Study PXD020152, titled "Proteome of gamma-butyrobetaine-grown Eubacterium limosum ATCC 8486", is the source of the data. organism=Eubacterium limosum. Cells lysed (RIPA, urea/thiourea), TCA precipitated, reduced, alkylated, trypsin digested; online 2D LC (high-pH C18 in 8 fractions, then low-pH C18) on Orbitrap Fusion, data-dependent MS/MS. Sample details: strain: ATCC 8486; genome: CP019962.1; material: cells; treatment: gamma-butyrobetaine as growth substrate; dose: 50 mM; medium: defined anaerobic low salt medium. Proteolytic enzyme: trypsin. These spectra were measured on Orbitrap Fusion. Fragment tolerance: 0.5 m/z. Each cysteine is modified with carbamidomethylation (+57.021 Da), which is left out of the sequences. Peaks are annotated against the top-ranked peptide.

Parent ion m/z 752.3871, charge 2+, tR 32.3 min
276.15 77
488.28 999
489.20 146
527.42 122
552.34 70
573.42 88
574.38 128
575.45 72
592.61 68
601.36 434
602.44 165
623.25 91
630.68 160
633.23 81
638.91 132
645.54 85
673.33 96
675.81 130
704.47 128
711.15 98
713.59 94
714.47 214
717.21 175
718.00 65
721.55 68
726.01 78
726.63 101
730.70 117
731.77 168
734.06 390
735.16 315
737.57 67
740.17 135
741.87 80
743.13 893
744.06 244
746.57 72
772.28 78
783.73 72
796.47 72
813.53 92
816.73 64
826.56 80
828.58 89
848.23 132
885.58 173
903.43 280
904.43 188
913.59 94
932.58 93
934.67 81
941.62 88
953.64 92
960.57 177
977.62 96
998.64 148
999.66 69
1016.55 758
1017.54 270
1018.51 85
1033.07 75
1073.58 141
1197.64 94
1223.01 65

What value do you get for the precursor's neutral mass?
The neutral mass is 1502.760 Da, from (m/z − 1.00728) × 2.

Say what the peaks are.
- 276.15: y2
- 488.28: y4
- 489.20: y4 M+1
- 601.36: y5
- 602.44: y5 M+1
- 673.33: b6-H2O
- 714.47: y6
- 743.13: precursor-H2O++
- 772.28: b7-H2O
- 796.47: y7-NH3
- 813.53: y7
- 903.43: b8
- 904.43: b8 M+1
- 960.57: y8
- 998.64: b9-H2O
- 999.66: b9-H2O M+1
- 1016.55: b9
- 1017.54: b9 M+1
- 1073.58: y9

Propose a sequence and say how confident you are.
{"ESDVIM(ox)VLLPDEK": "confident"}

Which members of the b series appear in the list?
b8 and b9.

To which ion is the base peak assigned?
What appears at m/z 488.28 is y4, namely the last 4 residues (PDEK), charge 1+.

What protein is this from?
Ketol-acid reductoisomerase (NADP(+)) (ilvC, A0A0U3G7G1), residues 73 to 85.

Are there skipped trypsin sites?
No missed cleavages.